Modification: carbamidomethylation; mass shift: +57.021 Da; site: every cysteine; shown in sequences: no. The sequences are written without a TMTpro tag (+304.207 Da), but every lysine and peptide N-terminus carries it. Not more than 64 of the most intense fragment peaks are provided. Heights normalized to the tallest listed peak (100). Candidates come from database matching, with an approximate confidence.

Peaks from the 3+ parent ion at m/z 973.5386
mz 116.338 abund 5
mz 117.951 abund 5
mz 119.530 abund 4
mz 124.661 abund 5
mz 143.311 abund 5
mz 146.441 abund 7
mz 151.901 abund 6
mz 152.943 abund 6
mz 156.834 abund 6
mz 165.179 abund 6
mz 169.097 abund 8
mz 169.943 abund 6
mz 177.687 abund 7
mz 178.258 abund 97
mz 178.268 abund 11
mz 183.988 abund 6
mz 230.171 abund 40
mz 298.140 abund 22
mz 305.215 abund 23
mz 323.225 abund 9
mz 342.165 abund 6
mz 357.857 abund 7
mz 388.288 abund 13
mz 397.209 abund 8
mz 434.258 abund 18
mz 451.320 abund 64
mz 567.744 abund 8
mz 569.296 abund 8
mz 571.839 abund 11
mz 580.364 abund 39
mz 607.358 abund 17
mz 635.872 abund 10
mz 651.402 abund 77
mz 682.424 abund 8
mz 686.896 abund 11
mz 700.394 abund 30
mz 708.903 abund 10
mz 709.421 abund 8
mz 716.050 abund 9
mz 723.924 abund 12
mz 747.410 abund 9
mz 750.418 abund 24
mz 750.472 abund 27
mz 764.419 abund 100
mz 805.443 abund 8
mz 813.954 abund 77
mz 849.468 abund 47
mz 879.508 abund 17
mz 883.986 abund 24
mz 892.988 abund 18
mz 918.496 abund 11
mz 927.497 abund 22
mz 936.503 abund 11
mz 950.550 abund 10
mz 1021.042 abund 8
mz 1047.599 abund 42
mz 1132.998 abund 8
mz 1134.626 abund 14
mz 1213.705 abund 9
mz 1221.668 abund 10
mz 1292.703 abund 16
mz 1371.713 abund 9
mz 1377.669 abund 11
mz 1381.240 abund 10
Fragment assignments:
451.320	y1+ +K
580.364	y2+ +E
651.402	y3+ +A
750.472	y4+ +V
879.508	y5+ +E
950.550	y6+ +A
1047.599	y7+ +P
1134.626	y8+ +S
1221.668	y9+ +S
1292.703	y10+ +A
434.258	b1+ +E
571.839	b4++ +FKE
1213.705	b5+ +A
607.358	b5++
635.872	b6++ +G
700.394	b7++ +E
764.419	b8++ +Q
813.954	b9++ +V
849.468	b10++ +A
892.988	b11++ +S
936.503	b12++ +S
805.443	b9-NH3++
883.986	b11-H2O++
927.497	b12-H2O++
169.097	int(PA)
298.140	int(PAE)
397.209	int(PAEV)
709.421	int(FKE)
305.215	cleaved tag
Putative peptide: EFKEAGEQVASSPAEVAEK
Chance of being right: 99%
Modifications: only the fixed ones
Calculated mass: 2917.5855 Da
Precursor mass error: +2.9 ppm
Explained intensity: 66%
Backbone bonds with an ion: 16 of 18
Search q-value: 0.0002
From protein: 3-hydroxyisobutyrate dehydrogenase, mitochondrial (Hibadh, Q99L13)
Location: 76-94
Species: Mus musculus
Observed mass: 2917.594 Da

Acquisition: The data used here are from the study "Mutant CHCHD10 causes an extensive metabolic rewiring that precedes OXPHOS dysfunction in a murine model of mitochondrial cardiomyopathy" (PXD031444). Sampled organism(s): Mus musculus. Experimental condition: material: heart. For digestion, trypsin was used. Peptides were fragmented with HCD and the spectra were recorded on Orbitrap Fusion Lumos.